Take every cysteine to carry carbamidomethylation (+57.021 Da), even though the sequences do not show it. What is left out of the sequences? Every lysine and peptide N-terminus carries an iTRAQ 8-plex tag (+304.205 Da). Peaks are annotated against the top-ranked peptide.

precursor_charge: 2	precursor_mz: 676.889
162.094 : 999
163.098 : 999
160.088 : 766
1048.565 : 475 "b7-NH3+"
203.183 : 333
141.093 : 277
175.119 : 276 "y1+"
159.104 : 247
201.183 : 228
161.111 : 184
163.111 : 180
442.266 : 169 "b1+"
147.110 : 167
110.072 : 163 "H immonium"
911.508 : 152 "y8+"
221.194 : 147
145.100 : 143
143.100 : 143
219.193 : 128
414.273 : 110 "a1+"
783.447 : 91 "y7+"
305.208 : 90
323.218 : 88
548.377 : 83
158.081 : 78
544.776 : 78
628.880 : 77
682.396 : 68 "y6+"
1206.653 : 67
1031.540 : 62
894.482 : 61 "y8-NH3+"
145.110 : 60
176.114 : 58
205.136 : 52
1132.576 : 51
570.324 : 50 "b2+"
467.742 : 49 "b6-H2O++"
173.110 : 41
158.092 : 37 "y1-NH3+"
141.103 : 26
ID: HQTHGSLLR
Certainty: 0.99
PTMs: only the fixed ones | Chemical formula: C51[13C]7H97N20[15N]O16 | Share of listed intensity explained: 23% | Protein's organism: Homo sapiens | Neutral mass: 1351.763 Da

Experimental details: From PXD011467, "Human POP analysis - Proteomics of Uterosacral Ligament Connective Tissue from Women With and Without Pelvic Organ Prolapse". The sample under study is from Homo sapiens. Experimental condition: material: uterosacral ligament connective tissue. Protein cleavage by trypsin. Mass spectrometer: Q Exactive.